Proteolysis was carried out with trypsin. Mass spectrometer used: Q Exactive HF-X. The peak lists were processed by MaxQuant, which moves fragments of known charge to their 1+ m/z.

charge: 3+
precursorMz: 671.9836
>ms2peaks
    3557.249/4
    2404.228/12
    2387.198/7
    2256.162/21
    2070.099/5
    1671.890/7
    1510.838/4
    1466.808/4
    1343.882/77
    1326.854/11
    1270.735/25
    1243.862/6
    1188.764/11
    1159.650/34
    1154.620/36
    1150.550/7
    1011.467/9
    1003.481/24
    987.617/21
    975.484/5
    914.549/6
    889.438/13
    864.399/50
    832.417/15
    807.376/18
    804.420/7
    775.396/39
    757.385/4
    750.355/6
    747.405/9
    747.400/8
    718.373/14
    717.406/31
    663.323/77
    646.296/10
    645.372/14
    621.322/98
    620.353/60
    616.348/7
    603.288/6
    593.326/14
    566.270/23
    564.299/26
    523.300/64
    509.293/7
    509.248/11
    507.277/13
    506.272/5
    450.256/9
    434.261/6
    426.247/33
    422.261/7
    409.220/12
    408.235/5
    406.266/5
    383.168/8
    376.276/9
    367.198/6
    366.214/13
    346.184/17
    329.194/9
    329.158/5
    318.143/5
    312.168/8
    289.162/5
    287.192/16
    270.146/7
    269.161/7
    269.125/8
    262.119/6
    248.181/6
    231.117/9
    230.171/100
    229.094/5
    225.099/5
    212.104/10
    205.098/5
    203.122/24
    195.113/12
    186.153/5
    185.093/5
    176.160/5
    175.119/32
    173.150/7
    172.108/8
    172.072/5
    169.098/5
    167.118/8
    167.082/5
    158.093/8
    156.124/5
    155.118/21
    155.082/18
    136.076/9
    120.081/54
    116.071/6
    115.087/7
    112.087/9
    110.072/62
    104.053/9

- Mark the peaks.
  175.119 y1, 289.162 y3, 346.184 y4, 509.248 y5, 566.270 y6, 663.323 y7, 750.355 y8, 807.376 y9, 864.399 y10, 1011.467 y11, 287.192 b1, 450.256 b2, 507.277 b3, 564.299 b4, 621.322 b5, 718.373 b6, 775.396 b7, 832.417 b8, 889.438 b9, 1003.481 b10, 1150.550 b11, 158.093 y1-NH3, 329.158 y4-NH3, 646.296 y7-NH3, 757.385 b7-H2O, 422.261 a2, 593.326 a5, 747.400 a7, 804.420 a8, 975.484 a10, 172.072 int. GGG, 212.104 int. GGP, 229.094 int. GGN, 262.119 int. FGG, 269.125 int. GGGP, 318.143 int. PGY, 383.168 int. PGGGN, 112.087 imm(R-NH3), 120.081 imm(F), 136.076 imm(Y), 230.171 cleaved tag

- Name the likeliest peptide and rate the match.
  [TMT6plex]-GYGGGPGGGNFGGSPGYGGGR
Posterior probability: 99%